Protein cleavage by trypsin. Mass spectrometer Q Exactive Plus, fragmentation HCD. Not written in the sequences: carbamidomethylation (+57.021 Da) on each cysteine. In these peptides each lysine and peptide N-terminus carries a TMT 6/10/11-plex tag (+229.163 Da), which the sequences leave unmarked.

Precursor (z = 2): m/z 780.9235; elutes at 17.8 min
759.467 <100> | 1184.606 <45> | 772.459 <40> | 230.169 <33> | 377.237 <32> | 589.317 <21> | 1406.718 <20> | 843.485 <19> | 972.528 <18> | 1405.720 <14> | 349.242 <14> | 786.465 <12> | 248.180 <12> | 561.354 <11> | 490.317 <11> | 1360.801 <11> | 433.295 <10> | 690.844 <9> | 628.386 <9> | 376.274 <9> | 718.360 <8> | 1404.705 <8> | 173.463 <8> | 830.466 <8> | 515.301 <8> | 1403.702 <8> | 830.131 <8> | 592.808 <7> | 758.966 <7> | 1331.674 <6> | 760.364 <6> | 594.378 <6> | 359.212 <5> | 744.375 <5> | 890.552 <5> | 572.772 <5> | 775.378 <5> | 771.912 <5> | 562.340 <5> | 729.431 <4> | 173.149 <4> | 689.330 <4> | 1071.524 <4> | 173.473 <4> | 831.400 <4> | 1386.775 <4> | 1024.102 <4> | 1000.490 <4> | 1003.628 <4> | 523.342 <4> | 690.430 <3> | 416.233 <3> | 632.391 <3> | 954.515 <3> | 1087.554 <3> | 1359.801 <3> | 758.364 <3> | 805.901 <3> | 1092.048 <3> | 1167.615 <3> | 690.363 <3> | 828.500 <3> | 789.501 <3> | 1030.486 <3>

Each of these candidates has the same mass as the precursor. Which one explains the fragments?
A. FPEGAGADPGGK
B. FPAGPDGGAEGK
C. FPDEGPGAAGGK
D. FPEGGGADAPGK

C. Match counts for b and y ions: 9 for A, 7 for B, 17 for C and 6 for D.

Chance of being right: 0.99
Peak labels: whole tag at 230.169, a1 at 349.242, y1 at 376.274, b1 at 377.237, y2 at 433.295, y3 at 490.317, y4 at 561.354, b3 at 589.317, y11^2 at 592.808, y5 at 632.391, a4 at 690.363, b4 at 718.360, parent-H2O^2 at 771.912, b5 at 775.378, y7 at 786.465, y8 at 843.485, y9-H2O at 954.515, y9 at 972.528, b8 at 1000.490, b9 at 1071.524, y10 at 1087.554, y11 at 1184.606